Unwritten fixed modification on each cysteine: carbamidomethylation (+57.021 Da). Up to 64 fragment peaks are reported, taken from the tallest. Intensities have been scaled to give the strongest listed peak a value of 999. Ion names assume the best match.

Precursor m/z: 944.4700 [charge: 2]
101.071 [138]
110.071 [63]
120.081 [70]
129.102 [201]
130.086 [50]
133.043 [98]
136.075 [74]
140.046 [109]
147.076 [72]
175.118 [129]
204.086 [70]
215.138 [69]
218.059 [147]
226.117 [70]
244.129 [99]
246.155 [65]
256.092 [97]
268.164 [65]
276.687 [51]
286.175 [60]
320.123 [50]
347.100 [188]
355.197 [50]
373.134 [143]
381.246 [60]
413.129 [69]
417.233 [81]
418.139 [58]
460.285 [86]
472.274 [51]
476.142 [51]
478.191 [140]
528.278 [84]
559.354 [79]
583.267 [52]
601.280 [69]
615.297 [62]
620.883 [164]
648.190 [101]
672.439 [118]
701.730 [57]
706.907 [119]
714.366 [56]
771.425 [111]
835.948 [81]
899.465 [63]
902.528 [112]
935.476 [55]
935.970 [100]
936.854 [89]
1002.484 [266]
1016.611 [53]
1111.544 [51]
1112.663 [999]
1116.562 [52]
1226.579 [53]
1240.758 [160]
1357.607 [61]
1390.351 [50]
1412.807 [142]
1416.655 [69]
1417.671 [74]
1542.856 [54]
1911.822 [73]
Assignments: imm. C(cam) 133.043, y(1) 175.118, int LT 215.138, b(2) 218.059, int DK 244.129, y(2) 246.155, int TLA-H2O 268.164, int TLA 286.175, b(3) 347.100, y(4) 460.285, b(4) 476.142, y(5) 559.354, y(11)++ 620.883, b(6) 648.190, y(6) 672.439, y(13)++ 706.907, y(14)++ 771.425, y(15)++ 835.948, y(8) 902.528, precursor-H2O++ 935.476, precursor-H2O++ isotope 935.970, y(10) 1112.663, y(11) 1240.758, y(13) 1412.807
Call: GCEEGDKPLTELVTLAR
Confidence: 90%
Modifications: only the fixed ones; Elemental formula: C79H134N22O29S; Calculated monoisotopic mass: 1886.9408 Da; Error: -8.1 ppm; Bonds covered: 11 of 16; Protein match: Uncharacterized protein LOC116307658 (LOC116307658, A0A6P8J2H8); Residues: 459-475; Precursor neutral mass: 1886.925 Da; Residues the ladder does not order: G1-C2, G5-D6, P8-L9, T10-E11, T14-L15

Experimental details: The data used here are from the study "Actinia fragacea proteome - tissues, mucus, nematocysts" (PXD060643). The sample material stems from Actinia fragacea. Protease: trypsin. Mass spectrometer used: Q Exactive HF.